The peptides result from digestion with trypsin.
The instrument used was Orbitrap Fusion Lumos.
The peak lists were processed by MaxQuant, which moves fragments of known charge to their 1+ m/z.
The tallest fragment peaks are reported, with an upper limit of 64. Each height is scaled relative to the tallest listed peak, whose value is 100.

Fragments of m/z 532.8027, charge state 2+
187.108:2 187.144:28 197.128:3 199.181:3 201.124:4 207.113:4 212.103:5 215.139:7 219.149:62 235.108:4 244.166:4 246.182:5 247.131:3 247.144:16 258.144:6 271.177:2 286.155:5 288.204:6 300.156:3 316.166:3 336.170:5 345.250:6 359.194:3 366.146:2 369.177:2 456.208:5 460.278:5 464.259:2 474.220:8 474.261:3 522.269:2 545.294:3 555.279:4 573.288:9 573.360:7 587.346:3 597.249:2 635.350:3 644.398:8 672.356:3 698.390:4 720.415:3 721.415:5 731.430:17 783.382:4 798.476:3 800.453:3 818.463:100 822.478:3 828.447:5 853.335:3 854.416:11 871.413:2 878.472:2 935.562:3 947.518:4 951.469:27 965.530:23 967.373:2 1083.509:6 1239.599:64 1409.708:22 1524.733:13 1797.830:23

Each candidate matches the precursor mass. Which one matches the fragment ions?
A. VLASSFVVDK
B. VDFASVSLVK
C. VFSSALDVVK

Answer: C, VFSSALDVVK.

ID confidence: 99%
Annotation:
| m/z | ion |
|---|---|
| 207.113 | internal FS-CO |
| 219.149 | a2 |
| 235.108 | internal FS |
| 246.182 | y2 |
| 247.144 | b2 |
| 300.156 | internal ALD |
| 316.166 | b3-H2O |
| 345.250 | y3 |
| 359.194 | internal SSAL |
| 460.278 | y4 |
| 474.261 | y9-H2O++ |
| 573.360 | y5 |
| 644.398 | y6 |
| 731.430 | y7 |
| 800.453 | y8-H2O |
| 818.463 | y8 |
| 947.518 | y9-H2O |
| 965.530 | y9 |